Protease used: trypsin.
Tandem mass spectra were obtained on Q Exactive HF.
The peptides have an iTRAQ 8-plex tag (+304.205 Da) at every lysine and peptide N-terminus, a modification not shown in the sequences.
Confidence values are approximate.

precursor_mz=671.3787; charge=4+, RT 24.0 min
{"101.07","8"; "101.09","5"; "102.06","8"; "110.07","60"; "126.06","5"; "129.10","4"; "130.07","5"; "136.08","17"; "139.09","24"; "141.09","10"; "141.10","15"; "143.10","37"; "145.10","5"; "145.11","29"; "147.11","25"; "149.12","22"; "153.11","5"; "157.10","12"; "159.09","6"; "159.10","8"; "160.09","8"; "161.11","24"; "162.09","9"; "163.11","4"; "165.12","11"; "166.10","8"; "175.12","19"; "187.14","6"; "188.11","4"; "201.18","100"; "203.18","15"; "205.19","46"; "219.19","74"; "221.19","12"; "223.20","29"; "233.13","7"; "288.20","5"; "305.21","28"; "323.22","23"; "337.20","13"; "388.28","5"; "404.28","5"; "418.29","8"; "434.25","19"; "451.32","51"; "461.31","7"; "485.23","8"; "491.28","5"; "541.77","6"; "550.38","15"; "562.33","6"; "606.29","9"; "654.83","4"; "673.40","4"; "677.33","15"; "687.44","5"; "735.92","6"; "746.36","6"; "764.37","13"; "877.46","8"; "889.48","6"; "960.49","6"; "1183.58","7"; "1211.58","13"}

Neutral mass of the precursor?
2681.486 Da, which is the difference m/z − 1.00728 multiplied by 4.

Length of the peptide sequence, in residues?
The peptide is 15 residues long.

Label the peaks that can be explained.
y1 +K 451.32
y2 +V 550.38
y3 +H 687.44
b1 +E 434.25
b3 +QD 677.33
b4 +S 764.37
b5 +L 877.46
b4-H2O 746.36
b6-H2O 960.49
immonium Q 101.07
immonium E 102.06
immonium H 110.07
whole tag 305.21

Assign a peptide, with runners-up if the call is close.
EQDSLTLDDIKEHVK
Conf.: near certain, 99%
Alternatives: nothing close

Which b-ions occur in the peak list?
b1, b3, b4 and b5.